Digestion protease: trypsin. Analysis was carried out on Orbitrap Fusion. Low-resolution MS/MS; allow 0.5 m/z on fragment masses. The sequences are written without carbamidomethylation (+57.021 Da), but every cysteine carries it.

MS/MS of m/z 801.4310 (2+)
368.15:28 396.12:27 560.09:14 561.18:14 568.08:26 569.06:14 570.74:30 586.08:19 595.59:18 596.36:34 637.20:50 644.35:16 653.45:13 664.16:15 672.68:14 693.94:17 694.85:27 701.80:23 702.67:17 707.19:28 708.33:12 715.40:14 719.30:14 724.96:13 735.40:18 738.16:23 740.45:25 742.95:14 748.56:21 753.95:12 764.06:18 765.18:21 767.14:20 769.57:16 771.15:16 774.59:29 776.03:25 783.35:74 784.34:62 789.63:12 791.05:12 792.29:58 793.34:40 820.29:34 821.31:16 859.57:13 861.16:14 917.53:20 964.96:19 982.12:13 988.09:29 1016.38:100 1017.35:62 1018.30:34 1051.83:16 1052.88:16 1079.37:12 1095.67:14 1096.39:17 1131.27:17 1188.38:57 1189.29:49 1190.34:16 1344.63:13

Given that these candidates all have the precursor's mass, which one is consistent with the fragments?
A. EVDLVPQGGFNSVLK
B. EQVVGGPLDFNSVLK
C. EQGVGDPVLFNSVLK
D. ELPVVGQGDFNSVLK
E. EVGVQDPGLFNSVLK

Best fit: C
Matched b and y fragment ions: 5 for A, 5 for B, 10 for C, 3 for D and 4 for E.

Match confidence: 99%
Peak identities:
396.12: b4-H2O
560.09: y5
568.08: b6-H2O
586.08: b6
644.35: y12^2
672.68: y13^2
707.19: y6
708.33: y6 isotope
765.18: b8-NH3
792.29: precursor-H2O^2
820.29: y7
821.31: y7 isotope
1016.38: y9
1017.35: y9 isotope
1131.27: y10
1188.38: y11
1189.29: y11 isotope
1344.63: y13